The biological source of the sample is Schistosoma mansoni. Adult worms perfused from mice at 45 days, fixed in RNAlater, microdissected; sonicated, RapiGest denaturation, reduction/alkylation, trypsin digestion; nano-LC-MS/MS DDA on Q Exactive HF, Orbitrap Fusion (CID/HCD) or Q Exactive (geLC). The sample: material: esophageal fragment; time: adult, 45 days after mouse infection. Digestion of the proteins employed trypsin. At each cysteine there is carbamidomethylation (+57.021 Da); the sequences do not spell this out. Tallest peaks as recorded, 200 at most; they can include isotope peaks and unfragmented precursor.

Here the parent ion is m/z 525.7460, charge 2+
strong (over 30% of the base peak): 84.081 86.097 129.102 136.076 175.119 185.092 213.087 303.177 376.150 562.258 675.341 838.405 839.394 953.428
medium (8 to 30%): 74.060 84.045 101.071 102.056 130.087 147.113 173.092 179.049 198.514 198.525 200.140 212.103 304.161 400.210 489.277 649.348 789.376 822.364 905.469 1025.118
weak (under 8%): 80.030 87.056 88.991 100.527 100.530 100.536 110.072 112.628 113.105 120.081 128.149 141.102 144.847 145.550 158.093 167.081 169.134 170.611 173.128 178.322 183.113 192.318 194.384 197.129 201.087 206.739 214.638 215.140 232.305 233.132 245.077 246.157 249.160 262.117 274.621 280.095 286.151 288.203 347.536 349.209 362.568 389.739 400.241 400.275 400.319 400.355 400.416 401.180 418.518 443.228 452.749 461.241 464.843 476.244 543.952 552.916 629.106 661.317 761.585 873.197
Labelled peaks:
175.119: y1 +R
303.177: y2 +Q
562.258: y5 +GSD
675.341: y6 +L
838.405: y7 +Y
953.428: y8 +D
213.087: b2 +PD
376.150: b3 +Y
158.093: y1-NH3
286.151: y2-NH3
401.180: y3-NH3
185.092: a2
84.045: imm Q-NH3
86.097: imm L/I
101.071: imm Q
136.076: imm Y
Likeliest peptide: PDYLGSDQR (high, 99%)
Modifications: none
Formula: C44H67N13O17
Precursor mass error: -0.3 ppm
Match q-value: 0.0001
Source protein: 26S proteasome regulatory subunit 7 (G4V969)
Measured neutral mass: 1049.477 Da